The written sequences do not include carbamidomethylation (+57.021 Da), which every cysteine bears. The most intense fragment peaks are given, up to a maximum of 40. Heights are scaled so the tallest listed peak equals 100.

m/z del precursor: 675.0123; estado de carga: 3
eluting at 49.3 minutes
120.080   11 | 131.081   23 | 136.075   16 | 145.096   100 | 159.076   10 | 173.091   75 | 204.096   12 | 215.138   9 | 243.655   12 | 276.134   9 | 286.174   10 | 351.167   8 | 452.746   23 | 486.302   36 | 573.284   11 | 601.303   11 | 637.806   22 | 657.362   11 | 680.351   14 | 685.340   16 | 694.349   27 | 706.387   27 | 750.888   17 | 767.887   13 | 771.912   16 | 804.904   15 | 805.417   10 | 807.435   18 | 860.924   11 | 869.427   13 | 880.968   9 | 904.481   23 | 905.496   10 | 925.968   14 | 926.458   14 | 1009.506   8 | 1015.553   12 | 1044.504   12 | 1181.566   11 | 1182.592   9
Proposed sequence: TALESLNLHSDQIHIFQG
Confidence in the match: strong
Modifications: none
Chemical formula: C89H139N25O29
Monoisotopic mass: 2022.0171 Da
Mass error: -1.0 ppm
Share of listed intensity explained: 41%
Protein: Cytochrome-b5 reductase (CELE_Y52B11A.3, A0A7R9SUJ3)
Stretches of unproven order: T1-A2, S5-H9, S10-D11, Q12-I13, H14-I15, Q17-G18
Explained peaks:
204.10  y2
351.17  y3
601.30  y5
1044.50  y9
804.90  y14++
869.43  y15++
925.97  y16++
173.09  b2
286.17  b3
1181.57  b11
145.10  a2
276.13  internal FQ
120.08  Imm-F

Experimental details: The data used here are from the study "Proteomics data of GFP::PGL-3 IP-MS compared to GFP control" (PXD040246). Sampled organism(s): Caenorhabditis elegans. Experimental condition: material: embryos; treatment: heat stress (26 °C); extract: GFP-Trap immunoprecipitation. Proteolysis was carried out with trypsin. The instrument in this experiment was Orbitrap Exploris 480; ions were fragmented by HCD.